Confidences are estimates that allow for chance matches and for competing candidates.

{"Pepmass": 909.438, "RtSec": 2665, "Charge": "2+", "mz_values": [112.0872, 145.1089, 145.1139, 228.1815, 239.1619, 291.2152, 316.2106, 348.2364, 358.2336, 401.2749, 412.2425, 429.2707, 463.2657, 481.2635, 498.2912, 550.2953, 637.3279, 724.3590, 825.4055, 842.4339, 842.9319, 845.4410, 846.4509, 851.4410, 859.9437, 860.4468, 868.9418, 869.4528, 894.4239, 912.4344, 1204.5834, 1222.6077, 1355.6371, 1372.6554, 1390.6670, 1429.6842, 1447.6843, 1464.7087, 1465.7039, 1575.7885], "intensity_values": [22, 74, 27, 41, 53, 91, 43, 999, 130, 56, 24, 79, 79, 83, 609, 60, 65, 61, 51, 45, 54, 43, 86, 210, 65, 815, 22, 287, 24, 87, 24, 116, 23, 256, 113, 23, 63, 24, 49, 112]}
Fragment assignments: 291.22 [y1]; 348.24 [y2]; 463.27 [y3]; 550.30 [y4]; 637.33 [y5]; 724.36 [y6]; 825.41 [y7]; 912.43 [y8]; 1222.61 [y12]; 358.23 [b2]; 429.27 [b3]; 894.42 [y8-H2O]; 1204.58 [y12-H2O]; 412.24 [b3-NH3]; 498.29 [b4-H3PO4]; 1372.66 [b14-H3PO4]; 1429.68 [b15-H3PO4]; 401.27 [a3]; 860.45 [p-H3PO4++]; 112.09 [imm(R-NH3)]; 145.11 [intact tag]
Ranking:
1. (itraq4)-GRAS(ph)PGGVSTSSSDGK(itraq4), probability 99%
Modifications: an iTRAQ 4-plex tag on the N-terminus, phosphorylation on S4 and an iTRAQ 4-plex tag on K16 | Chemical formula: C64[13C]6H121N22[15N]2O30P | Explained intensity: 72% | Bond coverage: 11 of 15 | Observed mass: 1816.861 Da | Residues the ladder does not order: G1-R2, P5-V8

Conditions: Species: Mus musculus. Sample conditions: material: primary astrocytes; extract: singly phosphorylated peptides; fraction: 2. Proteins were digested with trypsin. Measurements were performed with Q Exactive as the instrument.